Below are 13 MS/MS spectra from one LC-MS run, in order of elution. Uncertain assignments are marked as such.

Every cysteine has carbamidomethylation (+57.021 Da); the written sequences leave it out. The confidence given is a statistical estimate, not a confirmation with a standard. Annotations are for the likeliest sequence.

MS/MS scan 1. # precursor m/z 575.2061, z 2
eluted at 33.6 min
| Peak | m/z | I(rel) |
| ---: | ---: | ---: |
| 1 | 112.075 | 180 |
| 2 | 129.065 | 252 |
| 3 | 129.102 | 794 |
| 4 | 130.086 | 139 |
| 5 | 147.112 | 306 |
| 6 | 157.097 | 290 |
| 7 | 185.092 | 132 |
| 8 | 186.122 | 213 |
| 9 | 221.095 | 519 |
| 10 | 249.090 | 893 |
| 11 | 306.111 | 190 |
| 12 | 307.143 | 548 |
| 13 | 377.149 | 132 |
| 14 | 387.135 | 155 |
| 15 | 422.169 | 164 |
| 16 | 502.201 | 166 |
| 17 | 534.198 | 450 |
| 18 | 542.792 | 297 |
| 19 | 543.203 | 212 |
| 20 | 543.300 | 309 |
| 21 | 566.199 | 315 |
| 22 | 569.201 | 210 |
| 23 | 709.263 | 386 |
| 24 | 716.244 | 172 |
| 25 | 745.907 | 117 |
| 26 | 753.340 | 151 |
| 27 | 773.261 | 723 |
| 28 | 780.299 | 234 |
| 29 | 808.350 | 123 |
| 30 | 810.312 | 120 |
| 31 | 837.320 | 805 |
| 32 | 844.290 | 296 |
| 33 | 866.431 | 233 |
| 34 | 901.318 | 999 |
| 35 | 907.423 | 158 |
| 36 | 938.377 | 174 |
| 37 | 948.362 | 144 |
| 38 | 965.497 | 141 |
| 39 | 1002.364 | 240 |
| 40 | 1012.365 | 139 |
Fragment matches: y9-H2O at 1002.364 | prec-H2O 2+ at 566.199
Proposed sequence: EYM[Oxidation]ATM[Oxidation]GDEA
Match confidence: 50%

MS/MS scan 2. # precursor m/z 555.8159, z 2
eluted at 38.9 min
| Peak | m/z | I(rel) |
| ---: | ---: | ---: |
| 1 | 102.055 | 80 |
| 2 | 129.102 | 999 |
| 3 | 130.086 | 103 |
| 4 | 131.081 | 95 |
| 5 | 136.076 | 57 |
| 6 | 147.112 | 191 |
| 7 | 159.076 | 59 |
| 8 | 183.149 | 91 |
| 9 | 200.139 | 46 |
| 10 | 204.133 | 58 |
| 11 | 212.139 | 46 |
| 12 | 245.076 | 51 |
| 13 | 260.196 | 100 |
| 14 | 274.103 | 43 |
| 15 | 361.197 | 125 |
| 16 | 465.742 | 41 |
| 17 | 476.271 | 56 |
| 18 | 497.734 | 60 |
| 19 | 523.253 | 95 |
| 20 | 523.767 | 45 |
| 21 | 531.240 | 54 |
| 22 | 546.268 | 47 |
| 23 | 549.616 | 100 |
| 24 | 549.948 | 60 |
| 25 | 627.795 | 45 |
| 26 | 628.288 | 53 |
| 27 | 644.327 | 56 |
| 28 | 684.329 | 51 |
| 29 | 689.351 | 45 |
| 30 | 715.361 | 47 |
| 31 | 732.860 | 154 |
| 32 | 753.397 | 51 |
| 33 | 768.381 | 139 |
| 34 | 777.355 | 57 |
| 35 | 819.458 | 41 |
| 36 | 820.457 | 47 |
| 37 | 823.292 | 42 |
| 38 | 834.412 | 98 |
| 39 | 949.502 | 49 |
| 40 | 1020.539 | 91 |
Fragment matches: nothing assigned
Proposed sequence: none found
A peptide near this m/z would explain some peaks: KSADELAENTKSELK (3+), giving y1 at 147.112 | y2 at 260.196 | y4 at 476.271 | b5 at 531.240 | b6 at 644.327 | b7 at 715.361 | y7 at 819.458

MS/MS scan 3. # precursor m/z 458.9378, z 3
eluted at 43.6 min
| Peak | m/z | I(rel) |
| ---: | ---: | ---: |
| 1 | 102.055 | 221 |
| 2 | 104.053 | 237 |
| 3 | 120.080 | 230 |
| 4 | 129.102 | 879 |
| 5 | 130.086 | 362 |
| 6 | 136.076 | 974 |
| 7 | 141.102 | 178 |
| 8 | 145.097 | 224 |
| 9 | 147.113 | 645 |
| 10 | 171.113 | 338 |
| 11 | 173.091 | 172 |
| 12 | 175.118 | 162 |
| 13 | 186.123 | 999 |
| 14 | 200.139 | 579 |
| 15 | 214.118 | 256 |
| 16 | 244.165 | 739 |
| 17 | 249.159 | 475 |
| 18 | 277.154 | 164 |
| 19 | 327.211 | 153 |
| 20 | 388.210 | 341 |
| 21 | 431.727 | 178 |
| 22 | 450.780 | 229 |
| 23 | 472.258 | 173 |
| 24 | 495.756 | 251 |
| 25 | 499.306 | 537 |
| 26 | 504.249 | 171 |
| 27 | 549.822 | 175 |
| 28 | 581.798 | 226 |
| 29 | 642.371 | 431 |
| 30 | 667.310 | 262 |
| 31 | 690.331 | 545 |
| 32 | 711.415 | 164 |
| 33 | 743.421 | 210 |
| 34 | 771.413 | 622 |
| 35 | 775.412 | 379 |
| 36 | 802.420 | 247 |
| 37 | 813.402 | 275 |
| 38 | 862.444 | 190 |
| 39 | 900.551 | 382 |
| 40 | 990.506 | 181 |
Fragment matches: y1 +K at 147.113 | y8 at 900.551 | y8 2+ at 450.780 | y9 2+ +P at 499.306 | b2 +YL at 277.154 | y1-H2O at 129.102 | y1-NH3 at 130.086 | a2 at 249.159 | Imm-Y at 136.076
Proposed sequence: YLTPPSVDVKKK
Match confidence: 90%

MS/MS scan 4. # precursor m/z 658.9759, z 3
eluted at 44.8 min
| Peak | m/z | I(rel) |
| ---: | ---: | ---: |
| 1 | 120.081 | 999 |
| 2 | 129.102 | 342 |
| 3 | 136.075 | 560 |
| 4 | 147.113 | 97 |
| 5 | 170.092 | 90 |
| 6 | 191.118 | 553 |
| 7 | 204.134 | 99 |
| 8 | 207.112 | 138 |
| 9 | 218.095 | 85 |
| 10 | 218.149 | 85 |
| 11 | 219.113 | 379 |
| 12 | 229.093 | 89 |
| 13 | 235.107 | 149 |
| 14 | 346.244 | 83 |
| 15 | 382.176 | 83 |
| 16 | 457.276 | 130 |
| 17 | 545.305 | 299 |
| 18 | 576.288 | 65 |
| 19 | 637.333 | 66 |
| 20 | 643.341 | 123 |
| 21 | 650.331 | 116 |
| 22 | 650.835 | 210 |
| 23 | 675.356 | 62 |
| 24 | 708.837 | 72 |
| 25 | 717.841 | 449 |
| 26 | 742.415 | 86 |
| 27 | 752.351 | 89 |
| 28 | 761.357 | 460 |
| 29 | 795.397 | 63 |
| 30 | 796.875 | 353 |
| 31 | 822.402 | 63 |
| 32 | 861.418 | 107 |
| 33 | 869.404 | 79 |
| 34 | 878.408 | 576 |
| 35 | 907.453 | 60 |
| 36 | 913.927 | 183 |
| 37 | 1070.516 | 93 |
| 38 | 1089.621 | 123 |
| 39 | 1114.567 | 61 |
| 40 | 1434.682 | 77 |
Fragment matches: nothing assigned
Proposed sequence: no confident match

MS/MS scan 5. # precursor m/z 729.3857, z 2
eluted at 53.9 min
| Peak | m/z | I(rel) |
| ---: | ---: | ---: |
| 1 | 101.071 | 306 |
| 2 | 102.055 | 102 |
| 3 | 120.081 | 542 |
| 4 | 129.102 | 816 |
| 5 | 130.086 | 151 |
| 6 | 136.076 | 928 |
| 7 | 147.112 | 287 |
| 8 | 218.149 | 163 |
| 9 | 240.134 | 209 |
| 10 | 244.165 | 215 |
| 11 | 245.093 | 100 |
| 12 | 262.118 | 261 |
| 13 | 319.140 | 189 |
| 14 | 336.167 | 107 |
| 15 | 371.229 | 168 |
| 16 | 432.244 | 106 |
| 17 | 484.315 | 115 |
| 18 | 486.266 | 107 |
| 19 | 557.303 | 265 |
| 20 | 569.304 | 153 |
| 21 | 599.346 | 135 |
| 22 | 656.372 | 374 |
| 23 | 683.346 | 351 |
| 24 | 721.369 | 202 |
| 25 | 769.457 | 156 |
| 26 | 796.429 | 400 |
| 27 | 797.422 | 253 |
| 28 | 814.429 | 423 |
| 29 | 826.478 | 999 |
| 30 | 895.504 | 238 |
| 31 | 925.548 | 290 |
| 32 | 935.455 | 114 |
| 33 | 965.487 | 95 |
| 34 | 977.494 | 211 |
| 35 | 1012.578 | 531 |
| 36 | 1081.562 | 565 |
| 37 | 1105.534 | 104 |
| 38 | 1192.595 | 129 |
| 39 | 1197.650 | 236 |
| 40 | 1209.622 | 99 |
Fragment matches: nothing assigned
Proposed sequence: no peptide assigned
A peptide near this m/z would explain some peaks: KEILDTNYQGEVINHDVAK (3+), giving y1 at 147.112 | y2 at 218.149 | b3 at 371.229 | y4 at 432.244 | b4 at 484.315 | y5 at 569.304 | y6 at 683.346 | y7 at 796.429 | b7 at 814.429 | y8 at 895.504 | b8 at 977.494 | y10 at 1081.562 | y11 at 1209.622

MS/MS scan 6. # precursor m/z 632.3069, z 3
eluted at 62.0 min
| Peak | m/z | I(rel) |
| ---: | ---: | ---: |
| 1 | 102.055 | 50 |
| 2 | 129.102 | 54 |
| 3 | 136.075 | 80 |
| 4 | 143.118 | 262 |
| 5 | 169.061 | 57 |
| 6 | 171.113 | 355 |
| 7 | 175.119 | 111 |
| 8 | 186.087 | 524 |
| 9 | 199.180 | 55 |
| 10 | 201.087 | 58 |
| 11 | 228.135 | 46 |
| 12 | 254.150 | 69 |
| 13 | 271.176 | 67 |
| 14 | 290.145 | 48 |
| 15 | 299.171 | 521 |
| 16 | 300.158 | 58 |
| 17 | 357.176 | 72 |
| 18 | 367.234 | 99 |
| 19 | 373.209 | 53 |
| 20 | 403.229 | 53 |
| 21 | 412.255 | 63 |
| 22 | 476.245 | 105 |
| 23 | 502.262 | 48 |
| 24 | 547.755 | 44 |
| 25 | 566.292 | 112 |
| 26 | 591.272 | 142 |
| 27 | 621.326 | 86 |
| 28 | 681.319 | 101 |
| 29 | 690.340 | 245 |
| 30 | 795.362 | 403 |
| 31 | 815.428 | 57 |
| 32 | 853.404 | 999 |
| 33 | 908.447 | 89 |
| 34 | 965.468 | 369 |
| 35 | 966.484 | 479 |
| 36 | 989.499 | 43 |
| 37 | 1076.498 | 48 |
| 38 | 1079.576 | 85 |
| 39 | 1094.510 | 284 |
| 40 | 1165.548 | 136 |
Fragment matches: nothing assigned
Proposed sequence: unidentified
A peptide near this m/z would explain some peaks: ANLIYVDATER (2+), giving y1 at 175.119 | b2 at 186.087 | b3 at 299.171 | b4 at 412.255 | y4 at 476.245 | y5 at 591.272 | y6 at 690.340 | y7 at 853.404 | y8 at 966.484 | y9 at 1079.576

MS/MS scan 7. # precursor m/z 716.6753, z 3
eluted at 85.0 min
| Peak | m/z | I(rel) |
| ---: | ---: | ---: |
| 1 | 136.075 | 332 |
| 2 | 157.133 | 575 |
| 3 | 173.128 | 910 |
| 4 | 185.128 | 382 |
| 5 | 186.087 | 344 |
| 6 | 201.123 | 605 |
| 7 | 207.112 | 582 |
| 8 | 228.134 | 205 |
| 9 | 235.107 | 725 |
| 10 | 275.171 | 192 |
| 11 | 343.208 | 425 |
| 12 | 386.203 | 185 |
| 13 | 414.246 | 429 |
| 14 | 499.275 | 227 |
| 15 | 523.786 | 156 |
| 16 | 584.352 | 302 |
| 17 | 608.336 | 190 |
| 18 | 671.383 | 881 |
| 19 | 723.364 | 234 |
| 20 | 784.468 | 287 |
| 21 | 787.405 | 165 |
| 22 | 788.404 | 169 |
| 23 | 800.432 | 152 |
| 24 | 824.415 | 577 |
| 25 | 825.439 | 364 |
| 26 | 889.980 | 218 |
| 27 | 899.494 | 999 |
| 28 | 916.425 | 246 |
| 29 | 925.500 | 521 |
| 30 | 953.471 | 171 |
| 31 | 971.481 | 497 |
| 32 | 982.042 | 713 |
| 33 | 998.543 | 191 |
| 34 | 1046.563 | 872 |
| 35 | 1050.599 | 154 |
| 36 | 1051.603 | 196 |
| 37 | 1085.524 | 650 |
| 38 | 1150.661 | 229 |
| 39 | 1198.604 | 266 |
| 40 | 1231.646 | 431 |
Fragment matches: nothing assigned
Proposed sequence: unknown
A peptide near this m/z would explain some peaks: SIGQFNLSGIAPAR (2+), giving b2 at 201.123 | y3 at 343.208 | b4 at 386.203 | y4 at 414.246 | y6 at 584.352 | y7 at 671.383 | y8 at 784.468

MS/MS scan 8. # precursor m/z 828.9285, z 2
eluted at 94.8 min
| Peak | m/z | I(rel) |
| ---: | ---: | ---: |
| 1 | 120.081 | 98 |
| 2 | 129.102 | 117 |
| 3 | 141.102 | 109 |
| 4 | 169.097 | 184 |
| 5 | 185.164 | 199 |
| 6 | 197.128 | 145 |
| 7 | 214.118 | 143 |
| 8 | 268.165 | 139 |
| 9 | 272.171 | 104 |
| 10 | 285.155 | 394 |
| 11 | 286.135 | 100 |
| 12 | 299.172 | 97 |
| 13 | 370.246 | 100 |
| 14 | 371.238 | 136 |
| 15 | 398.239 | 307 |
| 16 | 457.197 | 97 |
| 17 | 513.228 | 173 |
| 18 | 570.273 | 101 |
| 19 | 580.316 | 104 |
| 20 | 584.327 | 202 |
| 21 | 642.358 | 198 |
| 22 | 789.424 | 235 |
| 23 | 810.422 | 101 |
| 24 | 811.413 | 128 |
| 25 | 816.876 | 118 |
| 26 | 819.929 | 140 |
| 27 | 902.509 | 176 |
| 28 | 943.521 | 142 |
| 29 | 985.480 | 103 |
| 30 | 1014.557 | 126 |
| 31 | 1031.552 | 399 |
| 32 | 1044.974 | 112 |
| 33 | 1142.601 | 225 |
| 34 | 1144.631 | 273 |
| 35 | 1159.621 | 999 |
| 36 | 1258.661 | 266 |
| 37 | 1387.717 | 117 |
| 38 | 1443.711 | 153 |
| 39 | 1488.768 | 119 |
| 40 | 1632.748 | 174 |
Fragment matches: y2 +PR at 272.171 | y3 +V at 371.238 | y6 +GVD at 642.358 | y7 +F at 789.424 | y8 +L at 902.509 | y9 +E at 1031.552 | y10 +I at 1144.631 | y12 +NE at 1387.717 | y13 +T at 1488.768 | b2 +PA at 169.097 | b5 +TNE at 513.228 | a2 at 141.102 | prec-H2O 2+ at 819.929 | Imm-F at 120.081
Proposed sequence: PATNEIELFGVDVPR
Match confidence: 90%

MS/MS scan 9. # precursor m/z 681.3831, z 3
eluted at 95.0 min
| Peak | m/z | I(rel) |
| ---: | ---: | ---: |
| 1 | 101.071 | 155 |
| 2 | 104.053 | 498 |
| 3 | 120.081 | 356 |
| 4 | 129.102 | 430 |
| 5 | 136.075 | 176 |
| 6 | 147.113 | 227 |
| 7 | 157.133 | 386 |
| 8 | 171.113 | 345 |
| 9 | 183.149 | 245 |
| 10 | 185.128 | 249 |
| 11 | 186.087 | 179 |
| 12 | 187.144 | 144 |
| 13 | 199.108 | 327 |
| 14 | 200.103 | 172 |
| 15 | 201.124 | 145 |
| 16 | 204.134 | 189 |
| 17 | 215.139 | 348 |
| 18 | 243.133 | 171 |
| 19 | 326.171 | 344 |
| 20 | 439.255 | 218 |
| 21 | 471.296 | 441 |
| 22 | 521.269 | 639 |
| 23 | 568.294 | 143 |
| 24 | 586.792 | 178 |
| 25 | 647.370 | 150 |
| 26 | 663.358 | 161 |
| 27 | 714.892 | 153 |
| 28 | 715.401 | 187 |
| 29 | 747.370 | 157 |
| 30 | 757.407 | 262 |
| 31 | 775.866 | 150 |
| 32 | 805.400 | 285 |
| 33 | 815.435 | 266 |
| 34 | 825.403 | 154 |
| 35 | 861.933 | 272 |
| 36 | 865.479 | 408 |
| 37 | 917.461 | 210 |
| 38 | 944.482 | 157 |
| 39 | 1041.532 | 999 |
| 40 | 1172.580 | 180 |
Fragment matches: nothing assigned
Proposed sequence: none found
A peptide near this m/z would explain some peaks: AIIDSSLGIMPENNGEIIR (3+), giving b2 at 185.128 | b8 at 757.407 | y7 at 815.435 | y8 at 944.482 | y9 at 1041.532 | y10 at 1172.580

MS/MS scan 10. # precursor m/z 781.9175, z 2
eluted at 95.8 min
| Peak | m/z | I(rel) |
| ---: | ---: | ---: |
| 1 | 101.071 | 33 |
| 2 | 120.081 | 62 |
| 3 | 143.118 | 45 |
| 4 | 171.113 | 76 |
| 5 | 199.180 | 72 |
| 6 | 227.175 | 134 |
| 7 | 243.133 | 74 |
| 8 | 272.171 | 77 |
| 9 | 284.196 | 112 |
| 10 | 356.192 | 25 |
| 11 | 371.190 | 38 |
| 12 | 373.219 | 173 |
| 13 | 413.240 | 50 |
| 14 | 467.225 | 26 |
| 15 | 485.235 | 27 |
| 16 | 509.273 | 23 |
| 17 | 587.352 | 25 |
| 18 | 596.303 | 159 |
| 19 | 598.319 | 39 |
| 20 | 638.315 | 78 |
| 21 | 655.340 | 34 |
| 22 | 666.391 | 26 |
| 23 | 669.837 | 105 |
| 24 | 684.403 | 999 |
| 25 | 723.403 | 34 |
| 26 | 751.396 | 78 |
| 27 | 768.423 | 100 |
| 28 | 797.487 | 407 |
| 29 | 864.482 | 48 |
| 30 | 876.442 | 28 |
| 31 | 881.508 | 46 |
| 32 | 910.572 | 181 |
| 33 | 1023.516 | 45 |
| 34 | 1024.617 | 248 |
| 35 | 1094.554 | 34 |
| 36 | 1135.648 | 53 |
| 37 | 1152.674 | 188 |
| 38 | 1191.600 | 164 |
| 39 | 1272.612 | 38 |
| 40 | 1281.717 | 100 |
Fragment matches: nothing assigned
Proposed sequence: no reliable match

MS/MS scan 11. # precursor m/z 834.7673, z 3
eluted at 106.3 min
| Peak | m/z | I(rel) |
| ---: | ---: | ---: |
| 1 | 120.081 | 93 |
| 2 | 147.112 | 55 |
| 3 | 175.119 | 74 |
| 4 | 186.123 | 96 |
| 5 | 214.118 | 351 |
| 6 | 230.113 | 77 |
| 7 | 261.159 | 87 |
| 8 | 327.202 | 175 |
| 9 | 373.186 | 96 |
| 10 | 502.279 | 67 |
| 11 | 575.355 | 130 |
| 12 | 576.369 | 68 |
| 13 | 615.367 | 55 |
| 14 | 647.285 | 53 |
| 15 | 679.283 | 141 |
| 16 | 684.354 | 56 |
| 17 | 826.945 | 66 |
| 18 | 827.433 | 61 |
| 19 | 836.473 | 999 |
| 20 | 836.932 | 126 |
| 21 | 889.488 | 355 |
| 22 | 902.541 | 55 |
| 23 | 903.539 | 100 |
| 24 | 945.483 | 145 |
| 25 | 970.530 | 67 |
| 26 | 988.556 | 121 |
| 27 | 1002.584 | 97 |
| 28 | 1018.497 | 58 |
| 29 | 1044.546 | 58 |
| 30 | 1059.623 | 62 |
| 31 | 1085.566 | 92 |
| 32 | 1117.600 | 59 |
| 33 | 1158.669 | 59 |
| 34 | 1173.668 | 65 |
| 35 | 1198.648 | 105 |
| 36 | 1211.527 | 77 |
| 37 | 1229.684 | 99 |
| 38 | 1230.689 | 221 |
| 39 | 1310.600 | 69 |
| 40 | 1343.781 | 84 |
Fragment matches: nothing assigned
Proposed sequence: unidentified

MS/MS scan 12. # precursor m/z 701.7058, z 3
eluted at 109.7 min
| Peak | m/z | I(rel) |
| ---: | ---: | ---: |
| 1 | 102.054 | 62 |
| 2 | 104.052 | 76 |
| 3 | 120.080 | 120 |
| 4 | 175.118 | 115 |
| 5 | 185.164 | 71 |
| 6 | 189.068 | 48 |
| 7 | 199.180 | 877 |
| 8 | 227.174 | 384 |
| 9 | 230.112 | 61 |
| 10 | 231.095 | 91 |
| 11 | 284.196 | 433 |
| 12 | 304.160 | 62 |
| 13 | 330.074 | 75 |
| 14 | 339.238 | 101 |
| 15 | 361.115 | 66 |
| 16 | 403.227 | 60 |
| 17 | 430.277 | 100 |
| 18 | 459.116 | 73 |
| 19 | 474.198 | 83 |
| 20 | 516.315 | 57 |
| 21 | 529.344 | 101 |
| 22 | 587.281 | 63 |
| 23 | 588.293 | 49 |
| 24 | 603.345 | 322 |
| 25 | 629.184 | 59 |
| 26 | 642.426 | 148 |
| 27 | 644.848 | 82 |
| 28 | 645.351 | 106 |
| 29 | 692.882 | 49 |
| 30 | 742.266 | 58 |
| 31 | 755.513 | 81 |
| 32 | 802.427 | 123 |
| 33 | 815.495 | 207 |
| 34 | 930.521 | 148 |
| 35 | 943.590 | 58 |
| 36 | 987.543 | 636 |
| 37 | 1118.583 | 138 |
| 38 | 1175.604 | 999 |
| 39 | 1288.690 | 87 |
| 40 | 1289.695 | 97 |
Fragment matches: nothing assigned
Proposed sequence: unassigned
A peptide near this m/z would explain some peaks: ILGMGDIVSLVER (2+), giving y1 at 175.118 | b2 at 227.174 | b3 at 284.196 | y2 at 304.160 | y3 at 403.227 | y4 at 516.315 | y5 at 603.345 | y7 at 815.495 | y8 at 930.521 | y9 at 987.543 | y10 at 1118.583 | y11 at 1175.604 | y12 at 1288.690

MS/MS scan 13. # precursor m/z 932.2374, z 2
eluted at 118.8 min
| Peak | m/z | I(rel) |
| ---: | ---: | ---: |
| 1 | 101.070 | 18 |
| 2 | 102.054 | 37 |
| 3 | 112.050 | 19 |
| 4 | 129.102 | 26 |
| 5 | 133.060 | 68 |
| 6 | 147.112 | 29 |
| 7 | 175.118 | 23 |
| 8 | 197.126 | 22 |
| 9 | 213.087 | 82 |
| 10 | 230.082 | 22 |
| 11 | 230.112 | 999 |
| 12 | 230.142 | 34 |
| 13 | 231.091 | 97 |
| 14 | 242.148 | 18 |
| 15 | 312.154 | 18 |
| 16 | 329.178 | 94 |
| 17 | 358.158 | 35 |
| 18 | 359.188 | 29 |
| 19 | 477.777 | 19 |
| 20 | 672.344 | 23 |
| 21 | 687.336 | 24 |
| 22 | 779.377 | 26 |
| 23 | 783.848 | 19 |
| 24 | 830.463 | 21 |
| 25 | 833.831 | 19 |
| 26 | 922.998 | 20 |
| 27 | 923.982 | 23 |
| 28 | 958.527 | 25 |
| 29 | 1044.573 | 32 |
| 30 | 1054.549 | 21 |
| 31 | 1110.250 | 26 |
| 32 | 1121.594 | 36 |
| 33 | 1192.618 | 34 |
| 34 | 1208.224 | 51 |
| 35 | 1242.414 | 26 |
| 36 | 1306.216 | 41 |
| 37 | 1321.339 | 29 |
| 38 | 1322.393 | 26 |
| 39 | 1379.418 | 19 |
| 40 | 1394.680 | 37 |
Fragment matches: nothing assigned
Proposed sequence: unassigned

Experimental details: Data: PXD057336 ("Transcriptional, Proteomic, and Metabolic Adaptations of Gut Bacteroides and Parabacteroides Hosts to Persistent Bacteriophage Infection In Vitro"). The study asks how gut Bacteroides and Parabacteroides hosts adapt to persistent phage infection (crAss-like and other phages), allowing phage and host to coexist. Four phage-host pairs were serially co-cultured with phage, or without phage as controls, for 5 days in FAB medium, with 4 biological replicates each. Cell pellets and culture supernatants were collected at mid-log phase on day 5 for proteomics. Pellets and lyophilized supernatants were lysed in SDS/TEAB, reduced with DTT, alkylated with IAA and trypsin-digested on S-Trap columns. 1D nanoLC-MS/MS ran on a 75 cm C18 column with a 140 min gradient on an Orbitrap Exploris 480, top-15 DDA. Digestion: trypsin. Fragmentation by HCD; spectra measured on Orbitrap Exploris 480.